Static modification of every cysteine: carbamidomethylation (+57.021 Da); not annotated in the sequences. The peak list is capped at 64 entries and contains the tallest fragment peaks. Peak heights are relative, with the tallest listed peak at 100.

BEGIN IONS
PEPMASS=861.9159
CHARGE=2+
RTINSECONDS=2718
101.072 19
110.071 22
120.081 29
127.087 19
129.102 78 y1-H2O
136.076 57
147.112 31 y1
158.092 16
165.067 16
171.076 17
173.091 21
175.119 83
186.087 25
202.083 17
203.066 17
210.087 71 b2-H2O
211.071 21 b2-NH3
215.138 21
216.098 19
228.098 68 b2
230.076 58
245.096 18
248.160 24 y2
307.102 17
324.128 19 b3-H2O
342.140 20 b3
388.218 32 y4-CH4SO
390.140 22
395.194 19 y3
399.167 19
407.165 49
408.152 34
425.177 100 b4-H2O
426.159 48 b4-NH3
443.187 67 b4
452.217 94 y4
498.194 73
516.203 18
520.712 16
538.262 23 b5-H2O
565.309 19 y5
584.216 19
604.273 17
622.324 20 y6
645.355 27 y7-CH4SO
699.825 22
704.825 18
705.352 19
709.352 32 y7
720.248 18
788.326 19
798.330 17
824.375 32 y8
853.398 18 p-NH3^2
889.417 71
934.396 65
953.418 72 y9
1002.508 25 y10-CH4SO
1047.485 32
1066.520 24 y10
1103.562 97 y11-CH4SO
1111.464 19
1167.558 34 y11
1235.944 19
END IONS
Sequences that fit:
1) (+42.01)-ANNTLTIEDSGIGM(+15.99)TK (0.80)
2) something else (0.20)

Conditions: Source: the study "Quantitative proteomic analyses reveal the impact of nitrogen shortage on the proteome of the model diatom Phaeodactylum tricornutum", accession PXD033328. The sample analysed here came from Phaeodactylum tricornutum. 20 µg protein stacked in NuPAGE gel, in-gel trypsin digestion, tip-based strong cation exchange into 4 fractions, C18 desalting; nanoLC (Reprosil C18, 140 min gradient) on Q Exactive HF, data-dependent MS/MS. Conditions of this sample: strain: Pt1 CCMP2561; material: cells; time: 7 days. The digestion used trypsin. Spectra were recorded on Q Exactive HF using HCD fragmentation.